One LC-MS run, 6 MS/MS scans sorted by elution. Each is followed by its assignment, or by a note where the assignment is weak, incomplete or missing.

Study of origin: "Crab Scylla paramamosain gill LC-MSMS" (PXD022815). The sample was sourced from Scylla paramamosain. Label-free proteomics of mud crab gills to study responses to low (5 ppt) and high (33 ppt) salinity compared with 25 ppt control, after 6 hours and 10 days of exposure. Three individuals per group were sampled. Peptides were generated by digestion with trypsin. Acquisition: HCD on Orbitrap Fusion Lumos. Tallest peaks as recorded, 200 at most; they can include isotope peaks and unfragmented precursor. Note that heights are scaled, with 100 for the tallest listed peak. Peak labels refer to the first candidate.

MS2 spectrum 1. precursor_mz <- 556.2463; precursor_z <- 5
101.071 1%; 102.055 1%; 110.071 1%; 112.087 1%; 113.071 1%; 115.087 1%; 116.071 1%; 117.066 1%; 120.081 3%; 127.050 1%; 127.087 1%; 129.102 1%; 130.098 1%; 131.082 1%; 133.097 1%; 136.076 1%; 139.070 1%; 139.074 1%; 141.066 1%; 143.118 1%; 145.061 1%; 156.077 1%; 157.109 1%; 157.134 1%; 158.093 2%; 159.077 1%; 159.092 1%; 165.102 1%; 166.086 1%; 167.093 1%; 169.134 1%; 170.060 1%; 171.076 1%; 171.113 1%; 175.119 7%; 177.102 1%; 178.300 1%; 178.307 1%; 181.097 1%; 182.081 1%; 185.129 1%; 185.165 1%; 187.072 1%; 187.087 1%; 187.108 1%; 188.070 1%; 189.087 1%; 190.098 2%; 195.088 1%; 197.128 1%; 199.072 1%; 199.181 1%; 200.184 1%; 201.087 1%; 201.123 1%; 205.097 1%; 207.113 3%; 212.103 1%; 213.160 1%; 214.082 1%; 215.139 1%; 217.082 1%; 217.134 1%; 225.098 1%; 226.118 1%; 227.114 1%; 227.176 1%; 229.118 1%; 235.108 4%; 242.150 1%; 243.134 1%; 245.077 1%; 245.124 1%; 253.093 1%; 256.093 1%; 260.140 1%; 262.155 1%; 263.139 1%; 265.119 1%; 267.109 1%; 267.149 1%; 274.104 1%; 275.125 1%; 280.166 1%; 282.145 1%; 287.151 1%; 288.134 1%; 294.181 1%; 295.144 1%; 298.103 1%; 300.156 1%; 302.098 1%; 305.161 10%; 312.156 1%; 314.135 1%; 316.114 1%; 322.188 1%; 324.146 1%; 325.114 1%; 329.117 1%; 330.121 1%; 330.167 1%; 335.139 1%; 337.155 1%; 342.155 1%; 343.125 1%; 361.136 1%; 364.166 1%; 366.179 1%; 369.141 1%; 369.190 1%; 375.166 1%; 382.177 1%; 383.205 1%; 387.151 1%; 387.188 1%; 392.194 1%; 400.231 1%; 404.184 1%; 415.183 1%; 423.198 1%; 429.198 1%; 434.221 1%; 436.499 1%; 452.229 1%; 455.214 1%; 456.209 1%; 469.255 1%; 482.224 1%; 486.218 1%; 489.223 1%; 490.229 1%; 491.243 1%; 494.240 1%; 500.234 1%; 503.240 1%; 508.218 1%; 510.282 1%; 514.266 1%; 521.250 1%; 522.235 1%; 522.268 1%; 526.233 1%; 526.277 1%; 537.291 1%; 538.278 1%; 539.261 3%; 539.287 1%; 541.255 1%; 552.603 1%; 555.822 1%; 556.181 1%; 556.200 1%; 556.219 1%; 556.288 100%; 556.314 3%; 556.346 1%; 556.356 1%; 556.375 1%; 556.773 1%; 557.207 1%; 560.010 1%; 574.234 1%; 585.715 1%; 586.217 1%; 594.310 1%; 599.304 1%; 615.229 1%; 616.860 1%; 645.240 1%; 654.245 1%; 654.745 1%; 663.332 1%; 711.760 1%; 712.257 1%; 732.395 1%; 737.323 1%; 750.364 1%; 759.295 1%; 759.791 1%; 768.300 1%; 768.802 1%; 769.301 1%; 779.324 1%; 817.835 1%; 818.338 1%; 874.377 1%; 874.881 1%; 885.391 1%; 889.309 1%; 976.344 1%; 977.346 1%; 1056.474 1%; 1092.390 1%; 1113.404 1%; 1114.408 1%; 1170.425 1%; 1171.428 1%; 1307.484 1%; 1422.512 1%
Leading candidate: unknown

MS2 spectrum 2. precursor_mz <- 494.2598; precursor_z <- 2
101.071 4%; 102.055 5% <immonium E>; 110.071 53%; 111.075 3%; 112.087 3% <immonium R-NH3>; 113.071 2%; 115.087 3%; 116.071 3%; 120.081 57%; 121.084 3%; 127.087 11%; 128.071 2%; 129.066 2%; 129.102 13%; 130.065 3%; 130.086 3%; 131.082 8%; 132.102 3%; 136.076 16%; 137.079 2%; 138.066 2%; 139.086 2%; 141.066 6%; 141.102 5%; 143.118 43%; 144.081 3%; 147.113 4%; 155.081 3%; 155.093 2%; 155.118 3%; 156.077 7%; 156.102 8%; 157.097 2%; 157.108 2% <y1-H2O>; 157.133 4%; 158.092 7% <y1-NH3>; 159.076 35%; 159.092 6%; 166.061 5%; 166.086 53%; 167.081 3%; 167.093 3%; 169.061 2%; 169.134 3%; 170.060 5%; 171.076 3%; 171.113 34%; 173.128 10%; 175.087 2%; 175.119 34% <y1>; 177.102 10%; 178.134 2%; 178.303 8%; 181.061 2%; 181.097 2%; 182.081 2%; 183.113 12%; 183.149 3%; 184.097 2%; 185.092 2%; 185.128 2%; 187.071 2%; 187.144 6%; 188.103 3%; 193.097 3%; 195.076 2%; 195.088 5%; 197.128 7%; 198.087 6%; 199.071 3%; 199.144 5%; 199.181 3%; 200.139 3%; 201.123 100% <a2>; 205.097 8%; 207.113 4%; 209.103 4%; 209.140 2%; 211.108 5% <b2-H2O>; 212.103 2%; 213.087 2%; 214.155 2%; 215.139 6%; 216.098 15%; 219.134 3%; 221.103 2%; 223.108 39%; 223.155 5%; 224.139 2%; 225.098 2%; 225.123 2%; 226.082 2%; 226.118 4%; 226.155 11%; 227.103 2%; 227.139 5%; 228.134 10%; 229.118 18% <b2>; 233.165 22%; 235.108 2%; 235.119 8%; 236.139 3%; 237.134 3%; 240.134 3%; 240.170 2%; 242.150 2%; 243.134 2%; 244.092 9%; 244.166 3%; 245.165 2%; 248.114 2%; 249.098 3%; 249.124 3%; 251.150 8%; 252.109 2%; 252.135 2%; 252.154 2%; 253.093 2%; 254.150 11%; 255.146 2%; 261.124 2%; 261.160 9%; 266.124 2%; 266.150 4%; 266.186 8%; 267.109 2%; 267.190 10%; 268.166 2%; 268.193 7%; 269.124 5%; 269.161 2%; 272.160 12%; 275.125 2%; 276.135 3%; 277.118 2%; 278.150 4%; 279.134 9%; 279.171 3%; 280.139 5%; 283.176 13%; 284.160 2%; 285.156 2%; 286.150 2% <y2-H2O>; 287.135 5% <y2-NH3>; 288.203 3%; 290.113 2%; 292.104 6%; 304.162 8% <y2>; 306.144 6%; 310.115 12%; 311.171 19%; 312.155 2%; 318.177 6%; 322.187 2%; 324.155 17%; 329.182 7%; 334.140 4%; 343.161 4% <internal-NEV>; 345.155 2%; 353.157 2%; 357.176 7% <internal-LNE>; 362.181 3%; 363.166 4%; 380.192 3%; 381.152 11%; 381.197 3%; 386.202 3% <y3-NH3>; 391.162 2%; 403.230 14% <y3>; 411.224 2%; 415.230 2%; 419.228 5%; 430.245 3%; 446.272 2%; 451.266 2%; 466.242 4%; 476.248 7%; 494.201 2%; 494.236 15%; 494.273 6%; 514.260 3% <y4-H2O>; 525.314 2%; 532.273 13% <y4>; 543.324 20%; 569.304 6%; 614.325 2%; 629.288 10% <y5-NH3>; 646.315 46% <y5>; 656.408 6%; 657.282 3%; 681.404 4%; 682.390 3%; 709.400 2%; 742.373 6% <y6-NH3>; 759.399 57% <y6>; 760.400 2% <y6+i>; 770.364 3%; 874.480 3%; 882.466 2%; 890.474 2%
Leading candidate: DILNEVER - 98%
Error: +1.8 ppm | Matched intensity: 24% | Bond coverage: 6 of 7 | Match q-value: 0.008

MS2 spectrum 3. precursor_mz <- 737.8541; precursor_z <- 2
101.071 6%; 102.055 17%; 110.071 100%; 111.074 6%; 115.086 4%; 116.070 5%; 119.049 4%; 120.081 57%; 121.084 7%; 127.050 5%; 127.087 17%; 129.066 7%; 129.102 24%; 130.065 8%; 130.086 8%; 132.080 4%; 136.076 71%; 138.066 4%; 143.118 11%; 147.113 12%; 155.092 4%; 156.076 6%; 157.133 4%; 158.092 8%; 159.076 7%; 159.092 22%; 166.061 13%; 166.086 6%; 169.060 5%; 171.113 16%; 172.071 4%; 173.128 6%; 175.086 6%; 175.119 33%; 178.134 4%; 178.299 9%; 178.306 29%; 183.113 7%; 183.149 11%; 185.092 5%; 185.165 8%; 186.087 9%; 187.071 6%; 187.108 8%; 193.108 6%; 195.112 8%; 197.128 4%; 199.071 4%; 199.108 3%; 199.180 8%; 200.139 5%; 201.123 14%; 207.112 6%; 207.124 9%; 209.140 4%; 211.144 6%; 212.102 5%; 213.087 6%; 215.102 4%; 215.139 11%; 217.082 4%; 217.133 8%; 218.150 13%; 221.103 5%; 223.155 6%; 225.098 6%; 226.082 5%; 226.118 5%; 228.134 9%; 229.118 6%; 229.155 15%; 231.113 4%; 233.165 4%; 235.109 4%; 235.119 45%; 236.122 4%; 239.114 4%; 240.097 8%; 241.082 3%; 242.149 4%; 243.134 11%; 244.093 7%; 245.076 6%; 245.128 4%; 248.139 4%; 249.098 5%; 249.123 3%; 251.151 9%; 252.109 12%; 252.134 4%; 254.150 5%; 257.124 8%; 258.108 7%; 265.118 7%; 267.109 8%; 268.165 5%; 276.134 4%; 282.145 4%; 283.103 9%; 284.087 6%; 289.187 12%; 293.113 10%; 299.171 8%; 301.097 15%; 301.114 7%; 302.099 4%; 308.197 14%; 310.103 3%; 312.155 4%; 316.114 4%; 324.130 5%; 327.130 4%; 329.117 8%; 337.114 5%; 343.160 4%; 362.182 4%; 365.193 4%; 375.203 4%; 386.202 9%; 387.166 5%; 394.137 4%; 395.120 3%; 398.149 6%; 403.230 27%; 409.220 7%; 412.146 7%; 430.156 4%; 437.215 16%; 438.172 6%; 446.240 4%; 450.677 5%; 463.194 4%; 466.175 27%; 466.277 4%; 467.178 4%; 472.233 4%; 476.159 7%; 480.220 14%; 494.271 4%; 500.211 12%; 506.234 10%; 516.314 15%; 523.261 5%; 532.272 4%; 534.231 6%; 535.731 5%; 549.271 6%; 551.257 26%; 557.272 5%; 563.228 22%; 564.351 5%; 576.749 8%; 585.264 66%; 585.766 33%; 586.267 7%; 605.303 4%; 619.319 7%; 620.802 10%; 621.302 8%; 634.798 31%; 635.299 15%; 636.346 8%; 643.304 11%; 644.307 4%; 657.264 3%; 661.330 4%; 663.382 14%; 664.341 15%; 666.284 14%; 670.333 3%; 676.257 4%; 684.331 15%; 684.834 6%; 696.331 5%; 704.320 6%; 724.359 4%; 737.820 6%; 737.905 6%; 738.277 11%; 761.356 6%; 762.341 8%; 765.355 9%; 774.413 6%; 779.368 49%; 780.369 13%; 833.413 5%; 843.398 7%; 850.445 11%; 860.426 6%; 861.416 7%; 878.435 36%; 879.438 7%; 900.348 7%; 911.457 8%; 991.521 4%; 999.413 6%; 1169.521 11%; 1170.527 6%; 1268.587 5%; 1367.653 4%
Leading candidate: no reliable match

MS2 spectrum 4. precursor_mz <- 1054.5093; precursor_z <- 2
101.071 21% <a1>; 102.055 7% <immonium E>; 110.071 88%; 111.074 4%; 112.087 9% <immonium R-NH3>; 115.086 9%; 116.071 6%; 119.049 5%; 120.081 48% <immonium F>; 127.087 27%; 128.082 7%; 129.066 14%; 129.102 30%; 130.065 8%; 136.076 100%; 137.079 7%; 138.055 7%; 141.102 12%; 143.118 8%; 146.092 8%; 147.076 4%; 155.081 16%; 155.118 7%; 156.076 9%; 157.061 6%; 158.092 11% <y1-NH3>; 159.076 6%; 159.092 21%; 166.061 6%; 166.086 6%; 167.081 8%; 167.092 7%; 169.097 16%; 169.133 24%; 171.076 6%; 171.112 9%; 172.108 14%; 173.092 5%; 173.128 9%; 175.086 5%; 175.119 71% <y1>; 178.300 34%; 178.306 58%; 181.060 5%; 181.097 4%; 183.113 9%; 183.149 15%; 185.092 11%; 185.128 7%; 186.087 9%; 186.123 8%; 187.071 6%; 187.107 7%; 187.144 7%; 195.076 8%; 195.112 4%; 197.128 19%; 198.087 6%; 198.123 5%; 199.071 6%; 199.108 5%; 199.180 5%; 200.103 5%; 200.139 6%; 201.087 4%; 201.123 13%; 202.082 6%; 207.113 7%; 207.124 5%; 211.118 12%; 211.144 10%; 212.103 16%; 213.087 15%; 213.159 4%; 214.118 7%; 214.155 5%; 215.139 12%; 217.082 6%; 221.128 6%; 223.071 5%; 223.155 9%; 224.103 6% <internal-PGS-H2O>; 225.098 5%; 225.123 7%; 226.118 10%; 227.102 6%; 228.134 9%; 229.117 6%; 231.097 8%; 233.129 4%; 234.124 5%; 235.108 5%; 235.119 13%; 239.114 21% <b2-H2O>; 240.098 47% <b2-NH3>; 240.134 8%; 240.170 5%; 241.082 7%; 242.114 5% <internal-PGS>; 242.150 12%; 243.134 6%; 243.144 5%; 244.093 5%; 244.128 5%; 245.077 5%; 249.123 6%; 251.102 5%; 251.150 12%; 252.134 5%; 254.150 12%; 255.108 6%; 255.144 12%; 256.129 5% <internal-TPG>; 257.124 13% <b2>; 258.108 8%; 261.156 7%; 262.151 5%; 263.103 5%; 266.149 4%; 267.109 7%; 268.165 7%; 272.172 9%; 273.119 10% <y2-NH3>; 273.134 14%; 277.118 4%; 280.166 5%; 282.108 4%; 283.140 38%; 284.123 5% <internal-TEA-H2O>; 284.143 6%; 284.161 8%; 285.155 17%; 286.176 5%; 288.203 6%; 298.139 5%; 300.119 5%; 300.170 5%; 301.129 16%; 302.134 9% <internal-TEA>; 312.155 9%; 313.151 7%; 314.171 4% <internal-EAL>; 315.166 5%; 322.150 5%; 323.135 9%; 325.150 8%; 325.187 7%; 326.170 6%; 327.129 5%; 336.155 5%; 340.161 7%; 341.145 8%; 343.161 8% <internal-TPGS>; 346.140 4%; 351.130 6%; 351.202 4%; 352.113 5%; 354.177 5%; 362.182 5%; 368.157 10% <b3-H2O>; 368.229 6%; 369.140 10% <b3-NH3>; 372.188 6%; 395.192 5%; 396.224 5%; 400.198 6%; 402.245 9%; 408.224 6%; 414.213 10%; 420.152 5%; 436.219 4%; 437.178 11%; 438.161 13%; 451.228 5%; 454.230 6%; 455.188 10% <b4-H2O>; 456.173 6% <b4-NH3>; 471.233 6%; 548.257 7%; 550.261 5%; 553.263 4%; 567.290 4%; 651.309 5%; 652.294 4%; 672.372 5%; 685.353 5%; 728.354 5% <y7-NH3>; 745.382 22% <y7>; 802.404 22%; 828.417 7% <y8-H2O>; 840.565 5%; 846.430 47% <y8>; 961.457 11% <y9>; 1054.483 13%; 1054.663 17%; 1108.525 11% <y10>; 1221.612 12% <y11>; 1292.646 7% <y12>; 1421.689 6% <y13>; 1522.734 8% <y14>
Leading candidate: QQESITEALFDTPGSTIDR - 99%
Error: -1.4 ppm | Matched intensity: 23% | Bond coverage: 10 of 18 | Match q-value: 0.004

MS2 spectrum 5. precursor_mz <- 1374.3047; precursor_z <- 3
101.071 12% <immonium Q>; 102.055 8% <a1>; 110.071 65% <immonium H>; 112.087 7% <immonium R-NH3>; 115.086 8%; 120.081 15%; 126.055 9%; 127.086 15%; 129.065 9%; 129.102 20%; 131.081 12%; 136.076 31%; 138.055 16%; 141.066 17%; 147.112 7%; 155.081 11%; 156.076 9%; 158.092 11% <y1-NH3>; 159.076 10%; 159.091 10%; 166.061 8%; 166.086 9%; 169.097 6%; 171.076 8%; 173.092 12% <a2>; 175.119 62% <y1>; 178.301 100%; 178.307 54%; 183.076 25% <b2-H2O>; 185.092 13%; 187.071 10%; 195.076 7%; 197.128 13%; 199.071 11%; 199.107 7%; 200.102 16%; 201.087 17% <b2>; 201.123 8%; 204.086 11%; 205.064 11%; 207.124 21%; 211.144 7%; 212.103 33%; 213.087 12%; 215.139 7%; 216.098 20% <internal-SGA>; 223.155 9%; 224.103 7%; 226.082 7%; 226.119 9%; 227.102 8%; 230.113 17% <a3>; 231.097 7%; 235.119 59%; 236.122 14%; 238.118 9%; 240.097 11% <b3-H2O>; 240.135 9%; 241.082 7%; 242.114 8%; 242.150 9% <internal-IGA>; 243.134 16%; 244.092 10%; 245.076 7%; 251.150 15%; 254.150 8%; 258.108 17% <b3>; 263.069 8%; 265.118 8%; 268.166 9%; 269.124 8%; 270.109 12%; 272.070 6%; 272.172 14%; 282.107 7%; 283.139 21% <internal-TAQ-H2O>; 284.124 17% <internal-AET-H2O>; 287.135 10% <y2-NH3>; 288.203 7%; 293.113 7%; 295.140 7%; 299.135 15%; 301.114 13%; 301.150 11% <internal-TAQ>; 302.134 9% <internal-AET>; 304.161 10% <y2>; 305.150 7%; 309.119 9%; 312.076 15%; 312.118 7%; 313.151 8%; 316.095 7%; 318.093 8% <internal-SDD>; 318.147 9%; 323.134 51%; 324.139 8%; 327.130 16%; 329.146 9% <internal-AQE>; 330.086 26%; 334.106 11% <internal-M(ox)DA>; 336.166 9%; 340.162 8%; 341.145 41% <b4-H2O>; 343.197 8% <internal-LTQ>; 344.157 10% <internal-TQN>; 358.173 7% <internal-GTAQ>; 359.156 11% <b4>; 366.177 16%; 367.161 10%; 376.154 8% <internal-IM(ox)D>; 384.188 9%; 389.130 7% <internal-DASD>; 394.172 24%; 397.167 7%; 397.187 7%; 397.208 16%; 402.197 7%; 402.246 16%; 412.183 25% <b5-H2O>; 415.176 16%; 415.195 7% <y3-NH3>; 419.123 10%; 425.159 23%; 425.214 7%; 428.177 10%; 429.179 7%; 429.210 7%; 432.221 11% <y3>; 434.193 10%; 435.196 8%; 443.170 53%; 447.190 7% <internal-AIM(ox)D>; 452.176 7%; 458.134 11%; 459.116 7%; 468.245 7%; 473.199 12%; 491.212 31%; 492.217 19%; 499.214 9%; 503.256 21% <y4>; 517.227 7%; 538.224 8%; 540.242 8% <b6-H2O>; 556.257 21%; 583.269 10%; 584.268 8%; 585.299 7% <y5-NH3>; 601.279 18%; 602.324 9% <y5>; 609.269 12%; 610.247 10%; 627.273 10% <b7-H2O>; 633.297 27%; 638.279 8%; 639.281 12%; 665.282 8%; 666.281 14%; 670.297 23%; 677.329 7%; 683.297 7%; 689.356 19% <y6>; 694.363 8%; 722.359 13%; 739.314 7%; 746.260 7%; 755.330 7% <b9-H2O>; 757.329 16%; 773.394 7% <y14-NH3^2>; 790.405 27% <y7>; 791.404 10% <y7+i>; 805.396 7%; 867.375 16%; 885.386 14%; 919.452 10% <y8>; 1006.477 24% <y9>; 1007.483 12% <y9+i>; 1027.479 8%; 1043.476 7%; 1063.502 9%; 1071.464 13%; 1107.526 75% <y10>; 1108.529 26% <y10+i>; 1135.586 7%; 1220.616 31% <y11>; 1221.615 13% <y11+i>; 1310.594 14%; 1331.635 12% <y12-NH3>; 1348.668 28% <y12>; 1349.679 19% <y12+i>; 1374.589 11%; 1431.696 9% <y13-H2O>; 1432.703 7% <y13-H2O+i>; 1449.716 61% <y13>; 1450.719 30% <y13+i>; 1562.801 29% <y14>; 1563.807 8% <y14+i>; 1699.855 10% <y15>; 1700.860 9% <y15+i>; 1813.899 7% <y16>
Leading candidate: EAGTAQSGAETAIM(ox)DASDDIGATQNHLTQITSETSVAQER - 90%
Error: +3.6 ppm | Matched intensity: 38% | Bond coverage: 19 of 39 | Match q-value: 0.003

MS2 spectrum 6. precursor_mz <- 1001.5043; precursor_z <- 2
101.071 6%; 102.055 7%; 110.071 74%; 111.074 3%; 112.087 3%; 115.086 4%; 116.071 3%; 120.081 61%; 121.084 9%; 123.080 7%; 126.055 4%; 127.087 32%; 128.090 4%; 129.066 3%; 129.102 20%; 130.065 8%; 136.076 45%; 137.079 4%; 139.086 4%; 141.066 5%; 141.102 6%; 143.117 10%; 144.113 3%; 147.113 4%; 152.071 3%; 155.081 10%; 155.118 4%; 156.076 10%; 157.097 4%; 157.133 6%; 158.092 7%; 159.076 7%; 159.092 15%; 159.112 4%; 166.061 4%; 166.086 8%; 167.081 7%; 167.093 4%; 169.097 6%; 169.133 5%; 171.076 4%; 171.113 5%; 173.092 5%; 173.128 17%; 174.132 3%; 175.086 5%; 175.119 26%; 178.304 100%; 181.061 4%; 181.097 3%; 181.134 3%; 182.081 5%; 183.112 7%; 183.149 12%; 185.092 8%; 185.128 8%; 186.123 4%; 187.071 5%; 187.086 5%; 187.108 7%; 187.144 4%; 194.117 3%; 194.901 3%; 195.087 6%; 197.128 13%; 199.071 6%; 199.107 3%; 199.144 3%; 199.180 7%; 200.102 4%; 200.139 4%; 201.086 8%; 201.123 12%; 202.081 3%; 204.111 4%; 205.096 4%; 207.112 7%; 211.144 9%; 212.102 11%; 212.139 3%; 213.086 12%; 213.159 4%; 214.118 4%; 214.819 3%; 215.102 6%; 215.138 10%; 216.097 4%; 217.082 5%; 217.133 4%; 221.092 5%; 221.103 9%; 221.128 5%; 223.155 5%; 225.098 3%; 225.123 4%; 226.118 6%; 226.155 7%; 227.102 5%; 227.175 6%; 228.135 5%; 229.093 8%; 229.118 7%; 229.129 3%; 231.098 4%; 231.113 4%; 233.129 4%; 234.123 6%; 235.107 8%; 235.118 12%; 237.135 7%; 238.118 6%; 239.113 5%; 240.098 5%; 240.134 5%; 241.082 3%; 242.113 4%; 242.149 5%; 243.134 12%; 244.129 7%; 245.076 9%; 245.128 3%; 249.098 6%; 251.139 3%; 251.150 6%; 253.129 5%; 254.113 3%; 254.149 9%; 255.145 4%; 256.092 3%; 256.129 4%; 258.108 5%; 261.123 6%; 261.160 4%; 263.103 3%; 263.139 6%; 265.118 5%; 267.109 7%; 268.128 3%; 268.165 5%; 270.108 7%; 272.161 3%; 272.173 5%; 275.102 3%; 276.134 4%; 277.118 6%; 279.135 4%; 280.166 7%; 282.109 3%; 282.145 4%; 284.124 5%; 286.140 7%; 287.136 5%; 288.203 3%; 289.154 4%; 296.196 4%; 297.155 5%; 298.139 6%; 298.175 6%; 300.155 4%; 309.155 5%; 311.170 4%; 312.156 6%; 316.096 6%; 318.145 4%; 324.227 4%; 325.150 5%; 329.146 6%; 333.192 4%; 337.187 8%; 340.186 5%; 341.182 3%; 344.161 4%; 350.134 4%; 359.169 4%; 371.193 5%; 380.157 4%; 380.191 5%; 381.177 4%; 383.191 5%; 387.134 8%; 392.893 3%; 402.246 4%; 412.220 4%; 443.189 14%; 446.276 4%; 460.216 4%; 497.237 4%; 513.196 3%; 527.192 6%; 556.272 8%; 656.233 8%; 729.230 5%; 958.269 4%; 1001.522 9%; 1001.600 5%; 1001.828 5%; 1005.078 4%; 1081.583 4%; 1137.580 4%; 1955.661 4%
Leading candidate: unidentified